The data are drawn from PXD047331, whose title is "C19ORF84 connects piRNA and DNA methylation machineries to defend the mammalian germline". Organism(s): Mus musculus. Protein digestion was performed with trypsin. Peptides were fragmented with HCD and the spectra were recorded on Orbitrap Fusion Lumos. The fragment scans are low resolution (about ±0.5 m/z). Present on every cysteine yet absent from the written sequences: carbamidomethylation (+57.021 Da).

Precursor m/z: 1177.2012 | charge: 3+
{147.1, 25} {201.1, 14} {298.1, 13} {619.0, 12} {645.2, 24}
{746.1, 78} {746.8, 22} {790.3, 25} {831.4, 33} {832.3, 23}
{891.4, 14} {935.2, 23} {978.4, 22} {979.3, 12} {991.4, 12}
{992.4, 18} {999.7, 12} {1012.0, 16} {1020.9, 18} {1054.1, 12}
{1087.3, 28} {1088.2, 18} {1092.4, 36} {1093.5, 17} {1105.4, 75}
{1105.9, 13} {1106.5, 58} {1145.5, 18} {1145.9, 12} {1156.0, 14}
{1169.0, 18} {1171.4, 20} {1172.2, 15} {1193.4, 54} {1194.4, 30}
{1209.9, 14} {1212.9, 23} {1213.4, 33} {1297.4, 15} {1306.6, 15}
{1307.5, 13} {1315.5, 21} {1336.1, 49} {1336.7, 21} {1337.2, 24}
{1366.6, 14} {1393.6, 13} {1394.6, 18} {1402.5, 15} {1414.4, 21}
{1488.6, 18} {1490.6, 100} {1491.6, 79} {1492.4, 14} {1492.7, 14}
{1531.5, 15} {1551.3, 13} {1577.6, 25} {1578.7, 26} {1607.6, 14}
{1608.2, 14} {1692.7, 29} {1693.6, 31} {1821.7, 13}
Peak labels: y1 at 147.1; y5 at 645.2; y7 at 831.4; y8 at 978.4; y9 at 1092.4; y10 at 1193.4; y11 at 1306.6; y12 at 1393.6; y13 at 1490.6; y13^2 at 746.1; y14 at 1577.6; y15 at 1692.7; y18^2 at 991.4; y22^2 at 1213.4; y25^2 at 1366.6; y28^2 at 1488.6; y31^2 at 1608.2; b10 at 935.2; b12 at 1105.4; b14 at 1315.5; b15 at 1402.5; b21^2 at 1020.9; b24^2 at 1169.0; b3-18 at 298.1; b12-18 at 1087.3; b11 or y28^3 at 992.4; p-18^3 at 1171.4; y8 13C at 979.3; b12-18 13C at 1088.2; y9 13C at 1093.5; y10 13C at 1194.4; y11 13C at 1307.5; y13 13C at 1491.6; y14 13C at 1578.7; y15 13C at 1693.6
Best candidate: EGEPAAEGGHGLPLSFCGADSPSLTNFGETSFYK
Conf.: almost certain
Lower-ranked matches: none close
Chemical formula: C155H225N39O54S
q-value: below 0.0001
Species: Mus musculus
Measured neutral mass: 3528.582 Da
Residues the ladder does not order: E1-E3, P4-A6, E7-G9, G11-L12, P13-L14, C17-A19, G28-E29, T30-Y33